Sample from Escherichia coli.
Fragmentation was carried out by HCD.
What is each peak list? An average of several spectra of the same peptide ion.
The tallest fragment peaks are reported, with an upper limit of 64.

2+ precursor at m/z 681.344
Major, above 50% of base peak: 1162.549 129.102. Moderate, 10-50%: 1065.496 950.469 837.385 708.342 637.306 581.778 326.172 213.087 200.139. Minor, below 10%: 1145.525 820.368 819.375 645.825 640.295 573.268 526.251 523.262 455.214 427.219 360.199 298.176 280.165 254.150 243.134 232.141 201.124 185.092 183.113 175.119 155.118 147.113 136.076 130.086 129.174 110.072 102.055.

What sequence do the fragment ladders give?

The precursor is at m/z 681.344, its charge is 2+, and its neutral mass is 1360.673 Da.

We read the y series from the C-terminus, starting from water plus a proton (19.018):
y1 175.119: +156.101 = R
y2 232.141: +57.022 = G
y3 360.199: +128.058 = Q
y4 523.262: +163.063 = Y
y5 637.306: +114.044 = N
y6 708.342: +71.036 = A
y7 837.385: +129.043 = E
y8 950.469: +113.084 = L/I
y9 1065.496: +115.027 = D
y10 1162.549: +97.053 = P
Gap from the last y ion to MH+: 199.13 = a gap consistent with A + K

What the steps support is <gap 199.13>PDLEANYQGR; they leave the rest open. L stands for leucine or isoleucine, which have the same mass.

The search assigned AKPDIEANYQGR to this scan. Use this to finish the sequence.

- AK: calculated 199.132, observed 199.13
Calculated mass 1360.674 Da; observed 1360.673 Da.

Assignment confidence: 99%
Explained peaks:
1162.549 → y10
213.087 → internal PD
581.778 → y10^2+
837.385 → y7
708.342 → y6
950.469 → y8
1065.496 → y9
200.139 → b2
637.306 → y5
326.172 → internal PDI
185.092 → internal PD-CO
523.262 → y4
455.214 → internal PDIE
175.119 → y1
232.141 → y2
645.825 → y11^2+
360.199 → y3
183.113 → b2-NH3
136.076 → imm(Y)
526.251 → internal PDIEA
573.268 → y10-NH3^2+
280.165 → b3-NH3
102.055 → imm(E)
1145.525 → y10-NH3
243.134 → internal IE
819.375 → y7-H2O
820.368 → y7-H2O iso1
640.295 → internal PDIEAN